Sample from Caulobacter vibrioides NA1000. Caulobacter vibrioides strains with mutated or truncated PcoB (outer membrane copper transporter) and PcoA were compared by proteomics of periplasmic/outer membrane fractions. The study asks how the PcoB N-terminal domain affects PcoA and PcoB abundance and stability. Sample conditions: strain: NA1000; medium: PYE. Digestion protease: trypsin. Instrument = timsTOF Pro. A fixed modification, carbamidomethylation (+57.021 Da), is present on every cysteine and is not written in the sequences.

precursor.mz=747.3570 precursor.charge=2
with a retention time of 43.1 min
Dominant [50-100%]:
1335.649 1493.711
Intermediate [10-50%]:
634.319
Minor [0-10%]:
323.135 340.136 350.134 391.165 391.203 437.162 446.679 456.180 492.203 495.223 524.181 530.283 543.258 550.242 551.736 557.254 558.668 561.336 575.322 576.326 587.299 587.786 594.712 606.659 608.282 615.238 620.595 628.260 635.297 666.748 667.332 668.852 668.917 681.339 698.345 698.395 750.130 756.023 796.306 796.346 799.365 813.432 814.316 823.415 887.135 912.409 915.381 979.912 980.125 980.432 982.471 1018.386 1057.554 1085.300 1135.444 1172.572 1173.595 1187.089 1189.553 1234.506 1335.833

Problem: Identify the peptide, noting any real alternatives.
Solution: SAYDMLDHMAVLK
Reliability: high, 99%
Runners-up: none close

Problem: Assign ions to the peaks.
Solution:
350.134 → int(AYD)
437.162 → b4
561.336 → y5
698.395 → y6
796.306 → b7
813.432 → y7
915.381 → b8-H2O
1057.554 → y9
1135.444 → b10
1172.572 → y10
1234.506 → b11
1335.649 → y11

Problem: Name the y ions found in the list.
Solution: y5, y6, y7, y9, y10 and y11.

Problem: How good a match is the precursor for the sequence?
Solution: Error in ppm: -4.0 (calculated m/z 747.3600).

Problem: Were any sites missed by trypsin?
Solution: No missed sites.